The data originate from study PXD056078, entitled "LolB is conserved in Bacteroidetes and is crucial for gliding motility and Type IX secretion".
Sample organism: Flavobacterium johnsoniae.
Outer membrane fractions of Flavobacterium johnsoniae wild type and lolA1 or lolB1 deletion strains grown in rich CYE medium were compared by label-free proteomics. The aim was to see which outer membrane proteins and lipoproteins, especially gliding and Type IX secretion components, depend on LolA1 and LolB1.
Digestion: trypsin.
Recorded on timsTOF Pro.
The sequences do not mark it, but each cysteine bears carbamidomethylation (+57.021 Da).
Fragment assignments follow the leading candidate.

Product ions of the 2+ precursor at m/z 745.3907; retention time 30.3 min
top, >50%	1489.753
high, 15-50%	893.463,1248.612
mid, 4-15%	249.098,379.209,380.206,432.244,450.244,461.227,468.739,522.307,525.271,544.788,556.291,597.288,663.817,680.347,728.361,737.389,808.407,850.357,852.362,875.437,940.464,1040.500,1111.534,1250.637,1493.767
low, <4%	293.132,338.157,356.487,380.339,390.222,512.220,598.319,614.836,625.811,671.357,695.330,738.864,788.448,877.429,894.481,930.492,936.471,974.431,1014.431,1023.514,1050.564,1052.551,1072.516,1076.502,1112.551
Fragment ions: 893.463 -> y7, 556.291 -> y9 2+, 1248.612 -> y10, 379.209 -> b3, 450.244 -> b4, 808.407 -> b7, 936.471 -> b8, 468.739 -> b8 2+, 525.271 -> b9 2+, 1023.514 -> y8-NH3, 432.244 -> b4-H2O, 663.817 -> b11-NH3 2+, 1489.753 -> parent
Candidate: LQHAFPNQLMYK
How sure: 99%
Formula: C69H104N18O17S
Error: +8.1 ppm
Cleavages seen: 7 of 11
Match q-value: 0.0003
From protein: Ferrous iron transport protein B (SAMN05444388_108139, A0A1M5RGG4)
Taxon: Flavobacterium johnsoniae
Precursor neutral mass: 1488.767 Da
Order not shown by the fragments: L1-Q2, P6-N7, M10-K12